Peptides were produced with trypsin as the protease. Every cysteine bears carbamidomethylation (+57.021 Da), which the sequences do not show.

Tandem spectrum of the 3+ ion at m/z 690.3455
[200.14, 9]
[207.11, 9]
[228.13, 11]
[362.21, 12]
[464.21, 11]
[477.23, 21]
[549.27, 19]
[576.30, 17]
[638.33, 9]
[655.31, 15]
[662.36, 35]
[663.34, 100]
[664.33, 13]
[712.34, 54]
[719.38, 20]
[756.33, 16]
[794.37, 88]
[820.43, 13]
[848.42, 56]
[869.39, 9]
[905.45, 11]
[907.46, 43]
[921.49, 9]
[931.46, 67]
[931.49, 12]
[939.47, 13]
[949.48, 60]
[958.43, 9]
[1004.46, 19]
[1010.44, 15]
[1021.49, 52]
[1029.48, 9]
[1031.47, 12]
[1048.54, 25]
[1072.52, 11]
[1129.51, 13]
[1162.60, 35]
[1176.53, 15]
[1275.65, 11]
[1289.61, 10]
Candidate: RQYTIGETVNLMSVDSQK
Posterior probability: 99%
Elemental formula: C87H145N25O31S
Calculated mass: 2068.0259 Da
Mass error: -5.4 ppm
Neutral mass: 2068.015 Da
Order taken from the database: R1-T4, S16-K18
Labelled peaks: [(200.14, "int(NL-CO)"), (228.13, "int(NL)"), (362.21, "y3"), (477.23, "y4"), (549.27, "b4"), (576.30, "y5"), (638.33, "b11 2+"), (662.36, "b5"), (663.34, "y6"), (719.38, "b6"), (794.37, "y7"), (820.43, "a7"), (848.42, "b7"), (907.46, "y8"), (921.49, "a8"), (931.46, "b8-H2O"), (949.48, "b8"), (1004.46, "y9-NH3"), (1021.49, "y9"), (1048.54, "b9"), (1162.60, "b10"), (1275.65, "b11")]